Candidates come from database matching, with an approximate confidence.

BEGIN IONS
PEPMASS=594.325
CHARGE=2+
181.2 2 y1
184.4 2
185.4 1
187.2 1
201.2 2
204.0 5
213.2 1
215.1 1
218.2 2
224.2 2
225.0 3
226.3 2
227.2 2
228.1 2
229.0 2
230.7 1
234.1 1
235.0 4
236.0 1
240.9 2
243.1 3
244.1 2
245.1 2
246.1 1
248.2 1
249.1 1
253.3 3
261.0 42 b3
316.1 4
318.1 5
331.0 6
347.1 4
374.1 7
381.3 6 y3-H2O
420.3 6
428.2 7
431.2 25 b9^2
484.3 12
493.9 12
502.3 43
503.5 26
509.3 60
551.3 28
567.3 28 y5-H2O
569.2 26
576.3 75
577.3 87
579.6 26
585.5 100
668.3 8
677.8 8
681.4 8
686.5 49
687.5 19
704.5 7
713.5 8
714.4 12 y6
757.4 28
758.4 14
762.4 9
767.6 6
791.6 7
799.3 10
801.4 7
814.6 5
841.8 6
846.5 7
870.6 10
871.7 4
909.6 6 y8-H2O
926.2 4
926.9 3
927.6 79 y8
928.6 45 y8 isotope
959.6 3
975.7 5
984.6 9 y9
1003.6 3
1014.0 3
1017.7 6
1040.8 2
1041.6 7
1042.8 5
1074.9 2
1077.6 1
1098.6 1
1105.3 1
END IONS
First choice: AK[Label:2H(4)]GNVEADAFR[Label:13C(6)] (tentative, 45%) / LM[Oxidation]KLTPDEPK (speculative, 15%)
The fragments do not clearly separate these candidates.

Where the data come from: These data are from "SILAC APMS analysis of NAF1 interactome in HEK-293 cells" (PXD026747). The sample was prepared from Homo sapiens. Sample conditions: strain: Flp-In T-REx 293; material: cells; time: 3 h induction. Protease for the digest: trypsin. The instrument in this experiment was LTQ Orbitrap Elite. Fragment tolerance: 0.5 m/z.